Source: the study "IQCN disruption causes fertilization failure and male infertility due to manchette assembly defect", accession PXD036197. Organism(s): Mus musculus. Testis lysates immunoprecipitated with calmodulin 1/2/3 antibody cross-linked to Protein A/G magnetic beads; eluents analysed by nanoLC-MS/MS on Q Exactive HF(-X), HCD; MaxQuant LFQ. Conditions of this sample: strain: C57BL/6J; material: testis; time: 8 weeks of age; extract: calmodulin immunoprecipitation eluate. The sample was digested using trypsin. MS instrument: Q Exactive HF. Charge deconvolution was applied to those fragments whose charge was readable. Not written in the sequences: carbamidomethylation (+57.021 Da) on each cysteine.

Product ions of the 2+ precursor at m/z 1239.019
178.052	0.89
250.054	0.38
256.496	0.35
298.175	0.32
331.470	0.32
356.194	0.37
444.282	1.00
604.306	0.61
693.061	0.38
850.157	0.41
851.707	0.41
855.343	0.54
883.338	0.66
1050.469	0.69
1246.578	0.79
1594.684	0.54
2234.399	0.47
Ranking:
1. GDIGCDQHTSCPVGQTCCPSLK: low
Measured neutral mass: 2476.023 Da
Peak labels: 444.282 -> y4, 604.306 -> y5, 1050.469 -> y9, 1246.578 -> y11, 1594.684 -> y14, 883.338 -> b8, 298.175 -> internal PSL